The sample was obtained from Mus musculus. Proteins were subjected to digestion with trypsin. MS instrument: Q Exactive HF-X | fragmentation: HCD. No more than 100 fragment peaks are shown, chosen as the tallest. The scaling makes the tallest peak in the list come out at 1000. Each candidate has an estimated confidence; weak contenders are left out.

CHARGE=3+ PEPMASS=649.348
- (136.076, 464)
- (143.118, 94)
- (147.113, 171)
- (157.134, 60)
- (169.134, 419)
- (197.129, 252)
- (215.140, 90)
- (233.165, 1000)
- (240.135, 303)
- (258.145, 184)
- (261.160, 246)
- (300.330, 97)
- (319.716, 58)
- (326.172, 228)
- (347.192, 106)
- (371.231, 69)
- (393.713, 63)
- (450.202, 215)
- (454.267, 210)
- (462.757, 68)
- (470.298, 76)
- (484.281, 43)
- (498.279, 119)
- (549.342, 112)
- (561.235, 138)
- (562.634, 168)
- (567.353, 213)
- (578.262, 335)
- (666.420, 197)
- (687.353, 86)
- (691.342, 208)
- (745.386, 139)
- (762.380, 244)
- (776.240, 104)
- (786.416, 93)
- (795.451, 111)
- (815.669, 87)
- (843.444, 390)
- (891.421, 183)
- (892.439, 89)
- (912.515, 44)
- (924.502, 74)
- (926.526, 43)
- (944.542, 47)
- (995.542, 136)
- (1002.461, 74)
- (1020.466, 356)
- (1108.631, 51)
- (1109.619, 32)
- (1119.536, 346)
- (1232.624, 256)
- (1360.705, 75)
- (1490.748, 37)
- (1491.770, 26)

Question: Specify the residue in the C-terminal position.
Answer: Lysine, K.

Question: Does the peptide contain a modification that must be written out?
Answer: Modifications to report: none.

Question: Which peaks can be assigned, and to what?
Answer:
147.113,y1
169.134,int(PV-CO)
197.129,int(PV)
233.165,a2
258.145,y2-H2O
261.160,b2
326.172,int(PVE)
347.192,y3
371.231,int(EKL)
450.202,y4
454.267,int(PVEK)
470.298,int(VEKL)
561.235,y5-NH3
562.634,y15+++
567.353,int(PVEKL)
578.262,y5
666.420,int(PVEKLV)
691.342,y6
745.386,y13++
762.380,y7
843.444,y15++
891.421,y8
1002.461,y9-H2O
1020.466,y9
1119.536,y10
1232.624,y11
1360.705,y12

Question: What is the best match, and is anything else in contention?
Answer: IFPVEKLVEEAIQCAEK, probability 99%